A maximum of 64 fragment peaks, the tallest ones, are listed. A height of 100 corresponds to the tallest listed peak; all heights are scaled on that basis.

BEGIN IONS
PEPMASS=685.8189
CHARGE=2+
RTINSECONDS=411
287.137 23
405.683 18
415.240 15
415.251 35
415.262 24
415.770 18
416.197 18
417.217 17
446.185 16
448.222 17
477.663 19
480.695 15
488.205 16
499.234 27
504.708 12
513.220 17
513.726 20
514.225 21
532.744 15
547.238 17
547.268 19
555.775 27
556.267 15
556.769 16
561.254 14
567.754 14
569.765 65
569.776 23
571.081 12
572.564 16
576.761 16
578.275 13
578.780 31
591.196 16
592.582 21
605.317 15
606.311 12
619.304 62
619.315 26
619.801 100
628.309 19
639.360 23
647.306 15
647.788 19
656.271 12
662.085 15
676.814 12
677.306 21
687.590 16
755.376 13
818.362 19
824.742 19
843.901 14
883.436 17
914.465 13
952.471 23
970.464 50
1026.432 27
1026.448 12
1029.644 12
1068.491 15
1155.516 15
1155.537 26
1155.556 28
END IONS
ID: SQANSEDRHLVD
Est. probability: 99%
Other contenders: nothing close
Elemental formula: C54H87N19O23 | Explained intensity: 30% | Cleavages seen: 8 of 11 | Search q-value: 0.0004 | Protein: Cyclin-dependent kinase inhibitor 1B (Cdkn1b, P46414) | Residues: 121-132 | Precursor neutral mass: 1369.623 Da | Residues the ladder does not order: S1-Q2, E6-D7, R8-H9
Fragment assignments:
y5	639.360
y7	883.436
y8	970.464
y10	1155.537
y10²⁺	578.275
b3	287.137
b5	488.205
b9²⁺	513.220
b10²⁺	569.765
b11²⁺	619.304
b9-NH3²⁺	504.708
b10-NH3²⁺	561.254
prec-H2O²⁺	676.814
prec-NH3²⁺	677.306
b9²⁺ isotope	513.726
b9²⁺ 2nd isotope	514.225

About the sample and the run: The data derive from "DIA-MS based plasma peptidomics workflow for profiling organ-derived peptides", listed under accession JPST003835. The sample material stems from Mus musculus. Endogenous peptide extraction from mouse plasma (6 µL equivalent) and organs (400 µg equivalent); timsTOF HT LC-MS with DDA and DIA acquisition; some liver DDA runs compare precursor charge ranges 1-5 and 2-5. Sample conditions: material: liver; extract: endogenous peptide extract. Keep in mind that nobody digested this sample with a protease before measuring it. The experiment used timsTOF HT as its mass spectrometer.